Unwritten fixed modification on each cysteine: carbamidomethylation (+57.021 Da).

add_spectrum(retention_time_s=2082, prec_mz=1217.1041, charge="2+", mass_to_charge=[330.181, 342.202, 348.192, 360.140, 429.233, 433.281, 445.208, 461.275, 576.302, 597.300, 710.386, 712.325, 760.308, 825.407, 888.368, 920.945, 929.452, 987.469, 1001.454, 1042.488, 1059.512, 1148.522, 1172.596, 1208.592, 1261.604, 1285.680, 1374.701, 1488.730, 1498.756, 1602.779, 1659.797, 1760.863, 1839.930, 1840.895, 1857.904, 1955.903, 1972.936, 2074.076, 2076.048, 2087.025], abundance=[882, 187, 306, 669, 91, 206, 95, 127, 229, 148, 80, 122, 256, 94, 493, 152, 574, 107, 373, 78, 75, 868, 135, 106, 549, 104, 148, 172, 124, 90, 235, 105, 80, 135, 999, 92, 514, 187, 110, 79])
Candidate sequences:
* FSLIDPTGNNIIFIQRDEPED - confident
Precursor error: +3.2 ppm; Explained intensity: 90%; Cleavages seen: 14 of 20; Protein: Glyoxalase (BHS09_10515, A0AAE6FY78); Position in protein: 122-142; Species: Myxococcus xanthus; Residues the ladder does not order: F1-L3, R16-E18, P19-D21
Ion assignments:
ion	m/z
y3+	360.140
y6+	760.308
y7+	888.368
y8+	1001.454
y9+	1148.522
y10+	1261.604
y11+	1374.701
y12+	1488.730
y13+	1602.779
y14+	1659.797
y15+	1760.863
y16+	1857.904
y16++	929.452
y17+	1972.936
b3+	348.192
b4+	461.275
b5+	576.302
b10+	1059.512
b11+	1172.596
b12+	1285.680
b18+	2074.076
y16-NH3++	920.945
y17-NH3+	1955.903
b3-H2O+	330.181
b10-NH3+	1042.488
a4+	433.281
precursor-NH3++	1208.592
int(LID)	342.202
int(SLID)	429.233
int(PTGNNI)	597.300

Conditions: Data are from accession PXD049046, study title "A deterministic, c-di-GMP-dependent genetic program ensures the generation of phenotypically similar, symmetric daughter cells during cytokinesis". In terms of species, the sample is from Myxococcus xanthus. The sample: material: cells; treatment: biotin 100 µM and cephalexin 35 µg/ml; time: 4 h; medium: 1% CTT liquid medium; extract: streptavidin enrichment of biotinylated proteins, on-bead tryptic digest. The proteins had been digested by trypsin. Instrument = Orbitrap Exploris 480; fragmentation = HCD.